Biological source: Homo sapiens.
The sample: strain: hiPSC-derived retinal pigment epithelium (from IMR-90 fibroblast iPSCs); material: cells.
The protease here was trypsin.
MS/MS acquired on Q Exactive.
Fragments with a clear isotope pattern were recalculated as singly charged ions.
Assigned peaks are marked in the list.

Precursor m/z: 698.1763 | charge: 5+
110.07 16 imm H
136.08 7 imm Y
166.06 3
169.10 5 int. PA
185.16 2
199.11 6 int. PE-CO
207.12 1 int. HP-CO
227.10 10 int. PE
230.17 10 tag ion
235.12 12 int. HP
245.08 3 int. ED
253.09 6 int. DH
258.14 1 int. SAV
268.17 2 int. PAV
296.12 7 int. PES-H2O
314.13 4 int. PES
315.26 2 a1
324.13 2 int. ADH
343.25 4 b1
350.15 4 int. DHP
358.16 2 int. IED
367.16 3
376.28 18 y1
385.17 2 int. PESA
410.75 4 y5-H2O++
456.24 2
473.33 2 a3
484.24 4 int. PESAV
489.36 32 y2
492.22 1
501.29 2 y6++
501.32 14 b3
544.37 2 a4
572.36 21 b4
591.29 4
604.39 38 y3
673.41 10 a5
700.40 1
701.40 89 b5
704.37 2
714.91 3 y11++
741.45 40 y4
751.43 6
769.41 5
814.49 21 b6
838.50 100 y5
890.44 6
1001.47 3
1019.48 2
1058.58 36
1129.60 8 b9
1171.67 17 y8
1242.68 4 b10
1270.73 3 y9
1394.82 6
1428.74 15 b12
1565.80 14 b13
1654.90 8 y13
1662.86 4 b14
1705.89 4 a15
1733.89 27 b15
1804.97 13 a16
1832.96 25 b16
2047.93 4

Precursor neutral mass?
3485.845 Da, found by subtracting 1.00728 from the m/z and multiplying the difference by 5.

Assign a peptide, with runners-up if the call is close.
- (+229.16)-LGTAEIEDAIADHPAVPESAVIGYPHDIK(+229.16) (prob. 99%)

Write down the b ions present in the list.
b1, b3, b4, b5, b6, b9, b10, b12, b13, b14, b15 and b16.